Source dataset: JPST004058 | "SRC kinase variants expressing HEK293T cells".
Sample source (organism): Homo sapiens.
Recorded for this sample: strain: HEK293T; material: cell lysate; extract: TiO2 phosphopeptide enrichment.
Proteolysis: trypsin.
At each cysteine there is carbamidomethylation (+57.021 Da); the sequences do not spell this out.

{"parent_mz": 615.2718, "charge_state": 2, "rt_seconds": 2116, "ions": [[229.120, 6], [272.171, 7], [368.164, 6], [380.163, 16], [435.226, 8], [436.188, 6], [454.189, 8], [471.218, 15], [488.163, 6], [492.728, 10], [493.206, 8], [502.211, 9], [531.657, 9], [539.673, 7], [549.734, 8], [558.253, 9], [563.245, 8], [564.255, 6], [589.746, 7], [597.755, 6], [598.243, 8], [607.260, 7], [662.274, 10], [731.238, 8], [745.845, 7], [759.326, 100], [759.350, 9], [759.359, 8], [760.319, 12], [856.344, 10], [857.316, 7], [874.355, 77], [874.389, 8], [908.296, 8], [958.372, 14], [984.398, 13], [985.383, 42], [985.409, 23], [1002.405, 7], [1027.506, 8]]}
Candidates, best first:
  NLQDPFY[Phospho]PR	0.99
Modified residues: phosphorylation on Y7; Elemental formula: C53H77N14O18P; Cleavages seen: 6 of 8; Order taken from the database: F6-Y7, P8-R9
Annotated peaks: 272.171 is y2, 662.274 is y4, 759.326 is y5, 380.163 is y5(2+), 874.355 is y6, 1002.405 is y7, 558.253 is y8(2+), 471.218 is b4, 958.372 is b7, 856.344 is y6-H2O, 857.316 is y6-NH3, 984.398 is y7-H2O, 985.383 is y7-NH3, 549.734 is y8-NH3(2+), 454.189 is b4-NH3